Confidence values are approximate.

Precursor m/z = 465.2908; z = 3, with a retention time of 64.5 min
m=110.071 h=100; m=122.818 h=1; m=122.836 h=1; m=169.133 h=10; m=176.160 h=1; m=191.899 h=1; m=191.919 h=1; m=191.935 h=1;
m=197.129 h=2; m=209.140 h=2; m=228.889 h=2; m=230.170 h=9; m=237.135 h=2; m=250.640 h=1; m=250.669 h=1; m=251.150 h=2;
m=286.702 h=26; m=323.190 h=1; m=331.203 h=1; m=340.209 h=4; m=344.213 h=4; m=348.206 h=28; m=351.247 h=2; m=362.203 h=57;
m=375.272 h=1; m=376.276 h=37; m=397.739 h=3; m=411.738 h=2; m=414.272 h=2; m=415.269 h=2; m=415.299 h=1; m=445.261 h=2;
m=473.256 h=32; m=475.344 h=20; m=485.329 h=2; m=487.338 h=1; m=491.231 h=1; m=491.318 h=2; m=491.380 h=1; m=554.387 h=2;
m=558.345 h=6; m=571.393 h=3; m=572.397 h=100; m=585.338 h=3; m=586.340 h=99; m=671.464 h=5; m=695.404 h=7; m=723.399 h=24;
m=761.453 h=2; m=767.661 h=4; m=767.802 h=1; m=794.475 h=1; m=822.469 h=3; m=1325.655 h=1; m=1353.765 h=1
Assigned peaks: 376.276 [y1 +K(tmt)]; 475.344 [y2 +V]; 572.397 [y3 +P]; 286.702 [y3++]; 671.464 [y4 +V]; 344.213 [b1 +(tmt)-N]; 473.256 [b2 +E]; 586.340 [b3 +L]; 723.399 [b4 +H]; 362.203 [b4++]; 822.469 [b5 +V]; 411.738 [b5++]; 554.387 [y3-H2O]; 445.261 [a2]; 558.345 [a3]; 695.404 [a4]; 794.475 [a5]; 169.133 [internal VP-CO]; 197.129 [internal VP]; 209.140 [internal HV-CO]; 237.135 [internal HV]; 251.150 [internal LH]; 110.071 [immonium H]; 230.170 [whole tag]
First choice: (tmt)-NELHVPVK(tmt)
Confidence in the match: very strong
Competing matches: none in contention
Mods: a TMT 6/10/11-plex tag on the N-terminus and a TMT 6/10/11-plex tag on K8 | Bonds covered: 7 of 7 | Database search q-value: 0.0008 | Taxon: Lacticaseibacillus rhamnosus | Measured neutral mass: 1392.851 Da | Order taken from the database: none

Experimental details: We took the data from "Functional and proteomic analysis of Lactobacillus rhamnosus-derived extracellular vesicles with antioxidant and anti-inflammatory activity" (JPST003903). Organism of origin: Lacticaseibacillus rhamnosus. Sample conditions: strain: BS-Pro-8 (KCTC 15876BP); material: bacterial vesicles (extracellular vesicles and cell-derived vesicles, pooled); method: TMT 6-plex, nano-LC C18, Orbitrap Exploris 480; tmt channels: extracellular vesicles and cell-derived vesicles. Enzyme: trypsin. Method used for fragmentation: HCD.